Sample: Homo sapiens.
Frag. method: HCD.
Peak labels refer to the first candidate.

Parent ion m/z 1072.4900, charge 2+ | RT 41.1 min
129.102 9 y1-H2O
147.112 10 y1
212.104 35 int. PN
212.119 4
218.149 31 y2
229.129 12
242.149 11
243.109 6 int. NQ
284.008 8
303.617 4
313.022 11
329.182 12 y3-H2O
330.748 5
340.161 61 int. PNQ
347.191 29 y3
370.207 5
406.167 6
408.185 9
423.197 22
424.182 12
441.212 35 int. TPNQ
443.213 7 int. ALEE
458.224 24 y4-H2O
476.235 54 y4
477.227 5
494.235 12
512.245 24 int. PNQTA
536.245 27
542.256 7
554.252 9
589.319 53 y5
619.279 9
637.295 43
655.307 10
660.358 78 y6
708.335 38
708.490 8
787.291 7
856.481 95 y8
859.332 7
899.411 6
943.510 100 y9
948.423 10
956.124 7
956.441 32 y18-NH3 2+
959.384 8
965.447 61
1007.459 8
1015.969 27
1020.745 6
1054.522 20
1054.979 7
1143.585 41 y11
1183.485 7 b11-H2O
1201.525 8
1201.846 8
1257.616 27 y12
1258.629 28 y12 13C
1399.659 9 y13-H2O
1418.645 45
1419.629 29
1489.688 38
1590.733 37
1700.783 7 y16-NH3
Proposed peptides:
* (carb)-ATPNQTAC(cam)NAESPVALEEAK	85%
Modified residues: carbamylation on the N-terminus and carbamidomethylation on C8
Mass error: -9.2 ppm
Backbone bonds with an ion: 10 of 19
Organism: Homo sapiens
Precursor neutral mass: 2142.965 Da
Stretches of unproven order: A1-C8, A10-E11, P13-V14